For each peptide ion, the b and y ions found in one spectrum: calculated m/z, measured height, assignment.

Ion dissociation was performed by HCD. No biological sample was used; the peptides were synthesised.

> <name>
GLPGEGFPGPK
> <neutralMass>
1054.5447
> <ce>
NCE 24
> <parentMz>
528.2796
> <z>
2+
Peak m/z  I(rel)  annotation
171.113  1  b2
443.227  100  y9^2
602.330  2  y6
788.394  3  y8
885.446  5  y9

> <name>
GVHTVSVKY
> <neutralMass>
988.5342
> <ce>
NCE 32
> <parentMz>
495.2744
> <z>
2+
Peak m/z  I(rel)  annotation
157.097  7  b2
182.081  64  y1
294.156  78  b3
310.176  100  y2
395.204  56  b4
404.737  10  b8^2
409.245  7  y3
417.229  94  y7^2
466.764  4  y8^2
494.272  36  b5
496.277  28  y4
581.304  72  b6
595.345  21  y5
680.373  29  b7
696.393  48  y6
808.468  6  b8
833.452  26  y7

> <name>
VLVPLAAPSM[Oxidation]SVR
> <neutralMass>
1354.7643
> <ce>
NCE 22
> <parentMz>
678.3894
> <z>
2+
Peak m/z  I(rel)  annotation
213.160  14  b2
312.228  8  b3
522.365  1  b5
522.779  100  y10^2
572.313  14  y11^2
593.402  3  b6
664.439  3  b7
692.340  9  y6
763.377  6  y7
834.414  6  y8
947.498  1  y9
1044.551  24  y10

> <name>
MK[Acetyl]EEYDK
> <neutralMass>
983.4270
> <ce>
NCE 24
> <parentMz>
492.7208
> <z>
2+
Peak m/z  I(rel)  annotation
147.113  15  y1
262.140  12  y2
302.153  52  b2
425.203  15  y3
427.201  18  y6^2
431.196  12  b3
554.246  16  y4
560.238  11  b4
683.288  100  y5
723.302  3  b5
838.329  6  b6
853.394  61  y6

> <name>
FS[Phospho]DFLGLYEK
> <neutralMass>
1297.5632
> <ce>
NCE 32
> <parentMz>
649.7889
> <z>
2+
Peak m/z  I(rel)  annotation
147.113  33  y1
276.155  20  y2
430.101  6  b3
439.219  46  y3
552.303  16  y4
609.324  100  y5
722.408  45  y6
869.477  29  y7
984.504  18  y8

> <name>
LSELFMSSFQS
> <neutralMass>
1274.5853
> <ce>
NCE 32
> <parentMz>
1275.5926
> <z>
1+
Peak m/z  I(rel)  annotation
201.123  14  b2
234.108  13  y2
330.166  100  b3
381.177  11  y3
443.250  30  b4
468.209  12  y4
590.318  9  b5
721.359  8  b6
895.423  4  b8

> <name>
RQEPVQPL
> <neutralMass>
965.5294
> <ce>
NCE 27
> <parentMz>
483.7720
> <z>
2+
Peak m/z  I(rel)  annotation
132.102  3  y1
229.155  92  y2
256.135  3  b4^2
305.669  3  b5^2
369.698  3  b6^2
414.210  10  b3
511.262  6  b4
610.331  26  b5
738.389  100  b6

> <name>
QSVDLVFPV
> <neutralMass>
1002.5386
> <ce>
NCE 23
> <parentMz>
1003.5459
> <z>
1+
Peak m/z  I(rel)  annotation
215.139  9  y2
315.166  3  b3
362.207  26  y3
430.193  7  b4
543.277  25  b5
642.346  80  b6
689.387  2  y6
789.414  100  b7
886.467  5  b8

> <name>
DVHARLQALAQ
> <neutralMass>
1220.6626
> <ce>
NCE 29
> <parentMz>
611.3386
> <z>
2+
Peak m/z  I(rel)  annotation
147.076  85  y1
218.114  66  y2
331.198  10  y3
352.162  18  b3
402.235  9  y4
410.725  21  b7^2
446.243  100  b8^2
502.785  74  b9^2
504.291  37  y9^2
538.304  48  b10^2
579.300  8  b5
799.478  7  y7
820.442  21  b7
870.516  32  y8
891.480  43  b8
1004.564  65  b9
1007.574  8  y9
1075.601  63  b10

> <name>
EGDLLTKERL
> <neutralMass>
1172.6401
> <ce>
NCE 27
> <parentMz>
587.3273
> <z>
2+
Peak m/z  I(rel)  annotation
302.098  43  b3
415.182  14  b4
436.782  43  y7^2
494.295  14  y8^2
521.780  43  b9^2
522.806  43  y9^2
545.341  29  y4
646.388  100  y5
759.472  57  y6

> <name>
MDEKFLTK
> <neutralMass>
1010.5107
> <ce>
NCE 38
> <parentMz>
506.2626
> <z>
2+
Peak m/z  I(rel)  annotation
147.113  92  y1
247.075  61  b2
248.160  100  y2
318.708  3  y5^2
361.245  53  y3
376.117  19  b3
383.229  6  y6^2
433.210  4  b7^2
440.742  15  y7^2
504.212  11  b4
508.313  82  y4
636.408  38  y5
651.281  22  b5
764.365  6  b6
765.451  25  y6
865.412  2  b7
880.477  48  y7